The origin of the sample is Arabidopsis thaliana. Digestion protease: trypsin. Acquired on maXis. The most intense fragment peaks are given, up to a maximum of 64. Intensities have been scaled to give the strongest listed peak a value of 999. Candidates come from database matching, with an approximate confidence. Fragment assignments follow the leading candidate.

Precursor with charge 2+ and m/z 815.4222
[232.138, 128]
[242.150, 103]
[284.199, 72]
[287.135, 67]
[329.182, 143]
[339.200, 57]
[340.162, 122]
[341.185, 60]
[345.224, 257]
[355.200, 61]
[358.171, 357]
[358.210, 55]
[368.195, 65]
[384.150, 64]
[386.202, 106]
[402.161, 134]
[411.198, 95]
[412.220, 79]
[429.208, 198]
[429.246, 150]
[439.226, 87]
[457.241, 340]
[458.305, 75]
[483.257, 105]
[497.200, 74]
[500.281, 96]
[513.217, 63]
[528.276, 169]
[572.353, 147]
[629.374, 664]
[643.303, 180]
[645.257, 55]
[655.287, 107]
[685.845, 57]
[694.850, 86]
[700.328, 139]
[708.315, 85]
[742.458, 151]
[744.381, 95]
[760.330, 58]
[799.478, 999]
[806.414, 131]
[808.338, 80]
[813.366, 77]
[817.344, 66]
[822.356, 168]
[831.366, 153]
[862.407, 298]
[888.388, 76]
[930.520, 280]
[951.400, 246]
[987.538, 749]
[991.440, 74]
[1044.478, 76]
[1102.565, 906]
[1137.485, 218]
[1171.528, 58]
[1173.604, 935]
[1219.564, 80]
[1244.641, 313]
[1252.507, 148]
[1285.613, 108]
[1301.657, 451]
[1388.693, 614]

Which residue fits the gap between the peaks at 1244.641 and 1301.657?
Difference 57.016, in line with glycine (G) (residue mass 57.021).

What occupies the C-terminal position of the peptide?
R, arginine.

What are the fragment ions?
232.138 (y2 +GR), 345.224 (y3 +L), 458.305 (y4 +I), 572.353 (y5 +N), 629.374 (y6 +G), 742.458 (y7 +L), 799.478 (y8 +G), 930.520 (y9 +M), 987.538 (y10 +G), 1102.565 (y11 +D), 1173.604 (y12 +A), 1244.641 (y13 +A), 1301.657 (y14 +G), 1388.693 (y15 +S), 694.850 (y15++), 744.381 (y16++ +V), 242.150 (b3 +AAV), 329.182 (b4 +S), 386.202 (b5 +G), 457.241 (b6 +A), 528.276 (b7 +A), 643.303 (b8 +D), 700.328 (b9 +G), 831.366 (b10 +M), 888.388 (b11 +G), 1285.613 (b15), 685.845 (y15-H2O++), 368.195 (b5-H2O), 439.226 (b6-H2O), 358.210 (a5), 429.246 (a6), 500.281 (a7), 806.414 (precursor-H2O++), 284.199 (int(ILG)), 287.135 (int(SGAA))

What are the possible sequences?
1. AAVSGAADGMGLGNILGR (0.99)

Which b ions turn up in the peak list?
b3, b4, b5, b6, b7, b8, b9, b10, b11 and b15.

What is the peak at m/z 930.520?
m/z 930.520 corresponds to y9, i.e. the last 9 residues (MGLGNILGR), charge 1+.

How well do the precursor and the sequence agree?
Theoretical m/z = 815.4225, thus error = -0.4 ppm.